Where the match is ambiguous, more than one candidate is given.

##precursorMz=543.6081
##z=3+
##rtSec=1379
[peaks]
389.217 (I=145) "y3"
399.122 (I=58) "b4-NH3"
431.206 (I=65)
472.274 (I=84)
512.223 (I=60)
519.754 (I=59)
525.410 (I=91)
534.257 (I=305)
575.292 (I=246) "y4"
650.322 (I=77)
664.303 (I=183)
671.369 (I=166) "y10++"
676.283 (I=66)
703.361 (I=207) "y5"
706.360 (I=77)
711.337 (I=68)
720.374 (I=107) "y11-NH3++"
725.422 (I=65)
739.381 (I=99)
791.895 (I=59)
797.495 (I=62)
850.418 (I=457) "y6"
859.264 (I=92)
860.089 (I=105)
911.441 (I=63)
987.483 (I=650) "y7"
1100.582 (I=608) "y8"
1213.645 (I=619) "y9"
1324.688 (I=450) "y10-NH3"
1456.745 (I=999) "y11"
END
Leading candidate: GDDQLLHFQWVDR (very likely)
Modifications: none; Formula: C73H105N21O22; Precursor mass error: +17.3 ppm; Intensity explained: 74%; Measured neutral mass: 1627.802 Da

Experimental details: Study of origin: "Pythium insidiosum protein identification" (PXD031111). The sample was taken from Pythium sp. PV So7. Sample conditions: strain: Pi-S; material: cell-free culture filtrate; medium: Sabouraud dextrose broth; time: 7 days; treatment: 25 °C (ambient temperature). The proteins had been digested by trypsin. Spectra from Bruker Daltonics micrOTOF series.